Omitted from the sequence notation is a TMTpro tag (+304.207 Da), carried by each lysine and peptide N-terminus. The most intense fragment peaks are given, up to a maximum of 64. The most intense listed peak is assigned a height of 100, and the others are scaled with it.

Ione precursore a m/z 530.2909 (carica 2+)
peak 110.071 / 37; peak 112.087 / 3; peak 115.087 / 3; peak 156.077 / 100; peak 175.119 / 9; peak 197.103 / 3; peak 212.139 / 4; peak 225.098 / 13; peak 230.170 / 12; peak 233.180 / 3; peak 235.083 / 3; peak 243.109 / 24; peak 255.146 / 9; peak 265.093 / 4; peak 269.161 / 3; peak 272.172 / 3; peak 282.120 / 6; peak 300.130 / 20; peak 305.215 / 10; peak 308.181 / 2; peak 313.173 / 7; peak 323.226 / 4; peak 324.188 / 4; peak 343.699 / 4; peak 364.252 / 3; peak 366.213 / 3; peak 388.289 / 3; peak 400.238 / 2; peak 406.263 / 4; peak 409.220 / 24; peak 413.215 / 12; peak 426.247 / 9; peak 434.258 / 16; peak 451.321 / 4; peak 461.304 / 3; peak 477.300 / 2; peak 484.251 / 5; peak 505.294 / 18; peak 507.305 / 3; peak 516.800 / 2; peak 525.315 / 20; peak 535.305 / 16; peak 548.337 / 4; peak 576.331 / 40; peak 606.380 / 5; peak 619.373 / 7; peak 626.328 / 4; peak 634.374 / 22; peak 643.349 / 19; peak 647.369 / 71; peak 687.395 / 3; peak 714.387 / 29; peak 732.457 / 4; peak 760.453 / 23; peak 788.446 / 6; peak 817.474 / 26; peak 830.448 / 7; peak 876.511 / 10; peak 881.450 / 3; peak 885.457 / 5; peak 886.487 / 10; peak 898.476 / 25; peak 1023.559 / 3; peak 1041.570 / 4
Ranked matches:
#1 EAAALGSH: high
Mods: only the fixed ones
Molecular formula: C39[13C]7H75N11[15N]2O15
Error: -0.8 ppm
Share of listed intensity explained: 59%
Backbone bonds with an ion: 7 of 7
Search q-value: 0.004
Peptide ends: one end was not made by the enzyme
Order taken from the database: none
Ion assignments:
peak 110.071 / 37 = immonium H; peak 112.087 / 3 = none; peak 115.087 / 3 = none; peak 156.077 / 100 = y(1); peak 175.119 / 9 = none; peak 197.103 / 3 = none; peak 212.139 / 4 = none; peak 225.098 / 13 = y(2)-H2O; peak 230.170 / 12 = none; peak 233.180 / 3 = none; peak 235.083 / 3 = none; peak 243.109 / 24 = y(2); peak 255.146 / 9 = none; peak 265.093 / 4 = none; peak 269.161 / 3 = none; peak 272.172 / 3 = none; peak 282.120 / 6 = y(3)-H2O; peak 300.130 / 20 = y(3); peak 305.215 / 10 = tag ion; peak 308.181 / 2 = none; peak 313.173 / 7 = none; peak 323.226 / 4 = none; peak 324.188 / 4 = none; peak 343.699 / 4 = none; peak 364.252 / 3 = none; peak 366.213 / 3 = none; peak 388.289 / 3 = none; peak 400.238 / 2 = none; peak 406.263 / 4 = a(1); peak 409.220 / 24 = none; peak 413.215 / 12 = y(4); peak 426.247 / 9 = none; peak 434.258 / 16 = b(1); peak 451.321 / 4 = none; peak 461.304 / 3 = none; peak 477.300 / 2 = a(2); peak 484.251 / 5 = y(5); peak 505.294 / 18 = b(2); peak 507.305 / 3 = none; peak 516.800 / 2 = none; peak 525.315 / 20 = none; peak 535.305 / 16 = none; peak 548.337 / 4 = a(3); peak 576.331 / 40 = b(3); peak 606.380 / 5 = none; peak 619.373 / 7 = a(4); peak 626.328 / 4 = y(7); peak 634.374 / 22 = none; peak 643.349 / 19 = none; peak 647.369 / 71 = b(4); peak 687.395 / 3 = none; peak 714.387 / 29 = none; peak 732.457 / 4 = a(5); peak 760.453 / 23 = b(5); peak 788.446 / 6 = none; peak 817.474 / 26 = b(6); peak 830.448 / 7 = none; peak 876.511 / 10 = none; peak 881.450 / 3 = none; peak 885.457 / 5 = none; peak 886.487 / 10 = b(7)-H2O; peak 898.476 / 25 = none; peak 1023.559 / 3 = none; peak 1041.570 / 4 = none

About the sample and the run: Organism(s): Mus musculus. Conditions of this sample: strain: C57BL/6J; genotype: wild type; mixed in run: ages 6, 15, 24 and 30 months. The sample was digested using trypsin. Instrument | Orbitrap Fusion Lumos.